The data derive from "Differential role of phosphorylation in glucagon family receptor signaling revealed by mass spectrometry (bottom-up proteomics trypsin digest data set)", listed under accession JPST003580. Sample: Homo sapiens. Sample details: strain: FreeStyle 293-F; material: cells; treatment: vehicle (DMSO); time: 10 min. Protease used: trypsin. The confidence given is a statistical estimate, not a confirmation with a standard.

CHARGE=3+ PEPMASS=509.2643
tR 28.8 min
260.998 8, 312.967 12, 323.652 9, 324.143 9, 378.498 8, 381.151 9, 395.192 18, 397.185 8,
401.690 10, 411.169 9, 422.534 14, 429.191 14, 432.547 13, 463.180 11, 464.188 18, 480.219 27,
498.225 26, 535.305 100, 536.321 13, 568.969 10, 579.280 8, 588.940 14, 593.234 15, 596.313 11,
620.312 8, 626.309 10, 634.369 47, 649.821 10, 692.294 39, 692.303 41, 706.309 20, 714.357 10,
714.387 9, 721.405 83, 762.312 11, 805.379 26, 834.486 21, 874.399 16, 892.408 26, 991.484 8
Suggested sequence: VEHNPDLSVTVSTK, probability 90%
Modifications: none
Chemical formula: C65H108N18O24
Monoisotopic mass: 1524.7784 Da
Precursor error: -4.8 ppm
Intensity explained: 55%
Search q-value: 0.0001
Protein: Probable helicase with zinc finger domain (HELZ, P42694)
Neutral mass: 1524.771 Da
Residues the ladder does not order: V1-N4, P5-D6, T10-V11, S12-K14
Fragment ions:
- EHN internal, 381.151
- HNPD internal, 464.188
- b4, 480.219
- y5, 535.305
- b11^2+, 596.313
- y6, 634.369
- b6, 692.303
- y7, 721.405
- b7, 805.379
- y8, 834.486
- b8-H2O, 874.399
- b8, 892.408
- b9, 991.484